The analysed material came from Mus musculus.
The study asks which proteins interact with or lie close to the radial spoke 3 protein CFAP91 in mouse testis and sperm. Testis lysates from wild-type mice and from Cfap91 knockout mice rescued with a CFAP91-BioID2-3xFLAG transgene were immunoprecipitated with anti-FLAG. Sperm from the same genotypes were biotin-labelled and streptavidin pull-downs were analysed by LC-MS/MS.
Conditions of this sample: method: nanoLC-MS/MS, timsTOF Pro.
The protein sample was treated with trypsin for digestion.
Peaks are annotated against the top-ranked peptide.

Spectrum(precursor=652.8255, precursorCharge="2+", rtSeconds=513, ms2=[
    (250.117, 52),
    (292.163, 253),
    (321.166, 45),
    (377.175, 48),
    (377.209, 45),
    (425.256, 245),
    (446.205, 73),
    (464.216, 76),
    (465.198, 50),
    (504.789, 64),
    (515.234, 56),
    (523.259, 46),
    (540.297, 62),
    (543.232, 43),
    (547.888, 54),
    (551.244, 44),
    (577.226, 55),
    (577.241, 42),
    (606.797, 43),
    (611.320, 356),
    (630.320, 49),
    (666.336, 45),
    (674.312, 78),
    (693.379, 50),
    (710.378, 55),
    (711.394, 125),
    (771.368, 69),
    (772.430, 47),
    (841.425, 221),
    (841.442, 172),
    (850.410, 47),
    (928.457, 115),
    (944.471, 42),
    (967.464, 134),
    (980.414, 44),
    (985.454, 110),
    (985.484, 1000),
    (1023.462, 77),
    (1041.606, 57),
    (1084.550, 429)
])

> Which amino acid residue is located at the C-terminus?
Arginine, written R.

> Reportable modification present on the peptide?
Yes, it carries carbamidomethylation on the N-terminus.

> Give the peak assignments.
985.484,y9+
1084.550,y10+
611.320,y5+
292.163,a2+
425.256,y3+
841.442,y7+
967.464,y9-H2O+
928.457,y8+
464.216,b4+
446.205,b4-H2O+
540.297,y4+
710.378,y6+
693.379,y6-NH3+
377.175,b3+
523.259,y4-NH3+
577.241,b5-H2O+

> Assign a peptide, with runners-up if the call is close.
  (+57.02)-YVGSMVADIHR, strong

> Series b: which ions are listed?
b3 and b4.

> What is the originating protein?
Fructose-1,6-bisphosphatase 1 (Fbp1, Q9QXD6), residues 245 to 255.

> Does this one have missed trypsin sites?
No site was missed.

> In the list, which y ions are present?
y3, y4, y5, y6, y7, y8, y9 and y10.